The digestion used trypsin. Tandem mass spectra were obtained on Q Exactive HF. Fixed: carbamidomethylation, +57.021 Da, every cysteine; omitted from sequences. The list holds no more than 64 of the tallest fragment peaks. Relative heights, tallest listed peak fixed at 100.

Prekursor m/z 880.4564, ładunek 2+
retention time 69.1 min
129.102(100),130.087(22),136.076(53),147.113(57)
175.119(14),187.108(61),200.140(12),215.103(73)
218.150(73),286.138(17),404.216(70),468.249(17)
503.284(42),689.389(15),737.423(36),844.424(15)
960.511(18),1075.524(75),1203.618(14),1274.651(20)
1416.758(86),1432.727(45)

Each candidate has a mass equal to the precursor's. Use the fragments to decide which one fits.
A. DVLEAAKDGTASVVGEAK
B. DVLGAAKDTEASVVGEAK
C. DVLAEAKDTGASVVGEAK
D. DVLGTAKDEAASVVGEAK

Answer: D
Matched b and y ions per candidate: 7 for A, 7 for B, 7 for C and 11 for D.

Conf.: confident
Fragment annotation: 129.102 y1-H2O, 1075.524 y11, 215.103 b2, 218.150 y2, 404.216 y4, 187.108 a2, 147.113 y1, 1432.727 y15, 503.284 y5, 130.087 y1-NH3, 1274.651 y13, 960.511 y10, 468.249 b5-H2O, 286.138 internal VGE, 689.389 y7, 1203.618 y12, 200.140 y2-H2O